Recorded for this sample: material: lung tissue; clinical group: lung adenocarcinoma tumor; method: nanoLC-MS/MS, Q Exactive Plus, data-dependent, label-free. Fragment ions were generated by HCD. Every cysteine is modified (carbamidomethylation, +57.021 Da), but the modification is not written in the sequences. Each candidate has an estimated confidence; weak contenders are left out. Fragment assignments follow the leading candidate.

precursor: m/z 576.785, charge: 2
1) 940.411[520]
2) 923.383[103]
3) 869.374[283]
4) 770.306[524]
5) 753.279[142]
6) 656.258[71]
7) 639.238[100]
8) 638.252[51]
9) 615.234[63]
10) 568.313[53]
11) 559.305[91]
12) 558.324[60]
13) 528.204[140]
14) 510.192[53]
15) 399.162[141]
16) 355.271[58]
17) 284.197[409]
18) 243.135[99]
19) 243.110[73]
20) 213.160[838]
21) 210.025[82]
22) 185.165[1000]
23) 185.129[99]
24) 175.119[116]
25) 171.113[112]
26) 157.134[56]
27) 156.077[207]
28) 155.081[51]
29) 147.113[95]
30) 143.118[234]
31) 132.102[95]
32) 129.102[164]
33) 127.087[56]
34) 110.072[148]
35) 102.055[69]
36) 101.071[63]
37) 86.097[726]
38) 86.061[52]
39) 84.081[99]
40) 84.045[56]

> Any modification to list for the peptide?
None.

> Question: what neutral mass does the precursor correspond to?
Neutral mass = 2 × (m/z − 1.00728) = 1151.555 Da.

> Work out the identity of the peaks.
156.08 (y1 +H); 399.16 (y3 +NE); 528.20 (y4 +E); 656.26 (y5 +Q); 770.31 (y6 +N); 869.37 (y7 +V); 940.41 (y8 +A); 213.16 (b2 +VL); 284.20 (b3 +A); 510.19 (y4-H2O); 638.25 (y5-H2O); 639.24 (y5-NH3); 753.28 (y6-NH3); 923.38 (y8-NH3); 185.17 (a2); 143.12 (int(AV-CO)); 157.13 (int(LA-CO)); 171.11 (int(AV)); 185.13 (int(LA)); 243.11 (int(NQ)); 84.05 (immonium E-H2O); 86.10 (immonium L/I); 101.07 (immonium Q); 102.06 (immonium E); 110.07 (immonium H)

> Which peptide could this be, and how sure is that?
VLAVNQENEH
Certainty: 0.99

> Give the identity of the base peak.
You are looking at a2 at m/z 185.165, which corresponds to the first 2 residues (VL), charge 1+, minus CO.